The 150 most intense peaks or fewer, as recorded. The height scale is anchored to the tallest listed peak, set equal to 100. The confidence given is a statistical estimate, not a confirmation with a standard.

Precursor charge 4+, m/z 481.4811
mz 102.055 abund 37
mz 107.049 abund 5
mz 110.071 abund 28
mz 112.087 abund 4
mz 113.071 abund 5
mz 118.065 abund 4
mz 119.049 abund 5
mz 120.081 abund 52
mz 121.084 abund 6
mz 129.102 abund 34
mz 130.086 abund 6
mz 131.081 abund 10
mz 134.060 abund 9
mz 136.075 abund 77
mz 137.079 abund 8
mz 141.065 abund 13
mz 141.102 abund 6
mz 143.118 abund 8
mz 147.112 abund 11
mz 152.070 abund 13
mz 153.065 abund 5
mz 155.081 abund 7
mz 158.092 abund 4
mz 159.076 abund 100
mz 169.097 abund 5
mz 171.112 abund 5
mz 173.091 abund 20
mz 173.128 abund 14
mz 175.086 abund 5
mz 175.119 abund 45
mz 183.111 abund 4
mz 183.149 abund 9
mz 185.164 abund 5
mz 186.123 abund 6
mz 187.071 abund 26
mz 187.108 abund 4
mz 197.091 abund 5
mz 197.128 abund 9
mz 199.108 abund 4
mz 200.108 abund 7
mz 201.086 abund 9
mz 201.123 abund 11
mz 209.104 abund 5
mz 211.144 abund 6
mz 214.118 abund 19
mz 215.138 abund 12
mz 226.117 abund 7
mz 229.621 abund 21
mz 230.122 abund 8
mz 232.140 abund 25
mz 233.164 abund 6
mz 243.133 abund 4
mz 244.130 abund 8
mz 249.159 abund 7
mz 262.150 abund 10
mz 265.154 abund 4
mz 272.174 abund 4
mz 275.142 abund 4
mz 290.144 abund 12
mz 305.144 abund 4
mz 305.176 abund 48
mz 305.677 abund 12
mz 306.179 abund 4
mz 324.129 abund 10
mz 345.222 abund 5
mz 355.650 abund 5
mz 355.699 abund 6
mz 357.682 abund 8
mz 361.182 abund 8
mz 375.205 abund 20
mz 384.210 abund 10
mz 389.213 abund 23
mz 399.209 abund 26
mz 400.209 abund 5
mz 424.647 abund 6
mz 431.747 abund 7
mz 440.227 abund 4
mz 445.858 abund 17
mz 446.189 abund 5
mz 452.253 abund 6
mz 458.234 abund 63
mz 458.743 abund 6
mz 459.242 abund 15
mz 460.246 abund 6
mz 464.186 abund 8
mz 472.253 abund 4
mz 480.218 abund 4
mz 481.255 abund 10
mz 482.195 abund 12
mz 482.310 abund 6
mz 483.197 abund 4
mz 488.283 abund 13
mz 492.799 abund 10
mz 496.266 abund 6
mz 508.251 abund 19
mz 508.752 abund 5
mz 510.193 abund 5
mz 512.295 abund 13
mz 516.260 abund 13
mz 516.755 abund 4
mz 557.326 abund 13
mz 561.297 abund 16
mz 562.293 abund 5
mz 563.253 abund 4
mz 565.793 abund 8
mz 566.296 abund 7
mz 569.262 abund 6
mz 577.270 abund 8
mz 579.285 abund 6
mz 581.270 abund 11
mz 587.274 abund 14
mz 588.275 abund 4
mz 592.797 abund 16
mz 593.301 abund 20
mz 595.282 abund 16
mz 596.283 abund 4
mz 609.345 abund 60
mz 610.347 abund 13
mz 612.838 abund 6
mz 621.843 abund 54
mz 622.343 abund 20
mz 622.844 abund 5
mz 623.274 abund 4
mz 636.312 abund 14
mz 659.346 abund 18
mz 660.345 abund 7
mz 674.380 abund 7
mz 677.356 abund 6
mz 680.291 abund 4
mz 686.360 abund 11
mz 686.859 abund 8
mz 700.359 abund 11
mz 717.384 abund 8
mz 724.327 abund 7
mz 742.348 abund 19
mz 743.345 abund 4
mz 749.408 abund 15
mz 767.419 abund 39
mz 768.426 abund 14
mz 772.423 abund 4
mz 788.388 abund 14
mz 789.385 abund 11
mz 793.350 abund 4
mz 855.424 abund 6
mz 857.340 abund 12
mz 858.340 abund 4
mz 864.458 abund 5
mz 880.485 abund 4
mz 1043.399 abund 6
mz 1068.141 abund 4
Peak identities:
m/z 102.06: immonium E
m/z 110.07: immonium H
m/z 112.09: immonium R-NH3
m/z 158.09: y1-NH3
m/z 159.08: a2
m/z 175.12: y1
m/z 187.07: b2
m/z 200.11: y3++
m/z 262.15: y2
m/z 305.18: y5++
m/z 305.68: y5++ isotope
m/z 306.18: y5++ 2nd isotope
m/z 324.13: int(DAH)
m/z 355.70: y6++
m/z 375.21: y7-H2O++
m/z 384.21: y7++
m/z 399.21: y3
m/z 400.21: y3 isotope
m/z 431.75: y8-H2O++
m/z 496.27: y9-H2O++
m/z 510.19: b5
m/z 512.30: y4
m/z 609.35: y5
m/z 610.35: y5 isotope
m/z 623.27: b6
m/z 680.29: b7
m/z 749.41: y7-H2O
m/z 767.42: y7
m/z 768.43: y7 isotope
m/z 1043.40: b10
Suggested sequence: DADAHLGSM(ox)EIGTPLHSR
Match confidence: 0.99
Mods: oxidation on M9
Chemical formula: C79H127N25O29S
Theoretical neutral mass: 1921.8952 Da
Explained intensity: 32%
From protein: Uncharacterized protein (AXG93_2145s1670, A0A176VYI5)
Neutral mass: 1921.895 Da
Order not fixed by the main ion series: D1-A2, D3-H5, S8-E10
Another precursor seems to contribute: ESHQIFLEPEGR, 3+, precursor 481.24. Ions: y2 232.14, y3 361.18, y4 458.23, b4 482.20, y5 587.27, b5 595.28, y6 700.36, b6 742.35

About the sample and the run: The analysed material came from Marchantia polymorpha. Sample conditions: run type: fraction series; material: thallus with rhizoids; pooled conditions: Tak-1, Tak-2, Mpfer-1, Mpmri-1; extract: strong cation exchange fractionation; fraction: SCX fraction 8. The protein sample was treated with trypsin for digestion. Mass spectrometer Q Exactive Plus, fragmentation HCD.